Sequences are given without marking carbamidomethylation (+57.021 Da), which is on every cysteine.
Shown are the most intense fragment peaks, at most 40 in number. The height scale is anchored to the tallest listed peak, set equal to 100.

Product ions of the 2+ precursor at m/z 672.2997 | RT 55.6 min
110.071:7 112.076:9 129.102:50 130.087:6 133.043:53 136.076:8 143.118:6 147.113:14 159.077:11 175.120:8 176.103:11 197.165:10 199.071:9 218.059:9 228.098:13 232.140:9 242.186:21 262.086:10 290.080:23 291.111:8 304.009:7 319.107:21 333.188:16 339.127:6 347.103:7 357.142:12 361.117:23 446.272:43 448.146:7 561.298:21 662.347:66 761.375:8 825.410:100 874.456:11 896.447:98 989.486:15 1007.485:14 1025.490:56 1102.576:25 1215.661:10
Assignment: TGCEAYTDITGR 99%
Modifications: only the fixed ones
Monoisotopic mass: 1342.5823 Da
Bond coverage: 10 of 11
Protein match: Flagellin (flaB, A0AAI8MNV5)
Protein positions: 295-306
Species: Helicobacter cinaedi
Marked peaks: 175.120 y1 | 232.140 y2 | 333.188 y3 | 446.272 y4 | 561.298 y5 | 662.347 y6 | 825.410 y7 | 896.447 y8 | 1025.490 y9 | 159.077 b2 | 319.107 b3 | 448.146 b4 | 1007.485 y9-H2O | 291.111 a3 | 218.059 int. GC | 262.086 int. CE-CO | 290.080 int. CE | 347.103 int. GCE | 361.117 int. CEA | 133.043 immonium C(cam) | 136.076 immonium Y

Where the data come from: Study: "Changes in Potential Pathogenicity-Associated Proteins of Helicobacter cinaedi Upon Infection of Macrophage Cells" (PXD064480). The sample derives from Helicobacter cinaedi CCUG 18818 = ATCC BAA-847. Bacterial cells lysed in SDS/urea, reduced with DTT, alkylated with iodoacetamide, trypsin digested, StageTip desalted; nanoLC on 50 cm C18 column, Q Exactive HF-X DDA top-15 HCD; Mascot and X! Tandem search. Proteolysis: trypsin.